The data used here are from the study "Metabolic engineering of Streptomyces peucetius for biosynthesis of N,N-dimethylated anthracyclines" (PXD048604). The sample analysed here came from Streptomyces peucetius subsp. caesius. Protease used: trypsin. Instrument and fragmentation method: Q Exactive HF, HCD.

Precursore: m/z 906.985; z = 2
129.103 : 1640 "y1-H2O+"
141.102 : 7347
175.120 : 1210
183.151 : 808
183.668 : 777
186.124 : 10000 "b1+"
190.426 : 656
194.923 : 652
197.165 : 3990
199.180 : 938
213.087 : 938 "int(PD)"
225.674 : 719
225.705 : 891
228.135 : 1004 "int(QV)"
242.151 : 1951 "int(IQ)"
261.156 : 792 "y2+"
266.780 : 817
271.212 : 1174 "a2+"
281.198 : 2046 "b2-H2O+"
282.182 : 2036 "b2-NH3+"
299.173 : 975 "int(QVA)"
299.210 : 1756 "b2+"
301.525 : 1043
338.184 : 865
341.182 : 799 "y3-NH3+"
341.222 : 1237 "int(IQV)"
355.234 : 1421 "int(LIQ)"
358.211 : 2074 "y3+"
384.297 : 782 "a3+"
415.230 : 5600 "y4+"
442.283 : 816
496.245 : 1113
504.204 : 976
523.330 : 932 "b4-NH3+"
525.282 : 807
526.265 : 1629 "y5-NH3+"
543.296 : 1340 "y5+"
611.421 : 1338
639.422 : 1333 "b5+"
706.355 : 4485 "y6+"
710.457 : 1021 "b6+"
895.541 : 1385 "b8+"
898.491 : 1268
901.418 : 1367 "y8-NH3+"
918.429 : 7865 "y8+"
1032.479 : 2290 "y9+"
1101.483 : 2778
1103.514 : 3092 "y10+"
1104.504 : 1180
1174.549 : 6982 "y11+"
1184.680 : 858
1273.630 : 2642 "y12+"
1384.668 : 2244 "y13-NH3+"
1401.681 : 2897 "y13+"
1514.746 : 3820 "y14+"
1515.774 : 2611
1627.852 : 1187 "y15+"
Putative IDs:
1) (+57.02)-KLIQVAANPDYQGPNK: 0.80
2) K(+57.02)LIQVAANPDYQGPNK: 0.10
The peaks do not settle the modification site.